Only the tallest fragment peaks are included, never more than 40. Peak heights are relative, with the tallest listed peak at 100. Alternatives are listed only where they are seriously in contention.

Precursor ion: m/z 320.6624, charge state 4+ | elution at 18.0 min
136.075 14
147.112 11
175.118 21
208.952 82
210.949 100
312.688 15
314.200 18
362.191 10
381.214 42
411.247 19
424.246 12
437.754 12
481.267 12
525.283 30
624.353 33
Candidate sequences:
- AC[+57.0215]SSIHVNHVR (99%)
PTMs: carbamidomethylation on C2; Chemical formula: C52H86N20O16S; Theoretical neutral mass: 1278.6251 Da; Precursor error: -3.6 ppm; Cleavages seen: 7 of 10; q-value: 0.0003; From protein: Acyl-coenzyme A thioesterase 9, mitochondrial (Acot9, G3I903); Residues: 40-50; Species: Cricetulus griseus; Measured neutral mass: 1278.620 Da; Specificity: one end was not made by the enzyme; Order not shown by the fragments: A1-S3, H9-V10
Fragment assignments: y1 at 175.118, y3 at 411.247, y4 at 525.283, y5 at 624.353, y5^2 at 312.688, y6^2 at 381.214, y7^2 at 437.754, y8^2 at 481.267

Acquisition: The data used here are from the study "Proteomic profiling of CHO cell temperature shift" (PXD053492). Material from Cricetulus griseus was analysed. The peptides come from proteins digested with trypsin. The spectra come from Orbitrap Eclipse, and fragmentation was by HCD.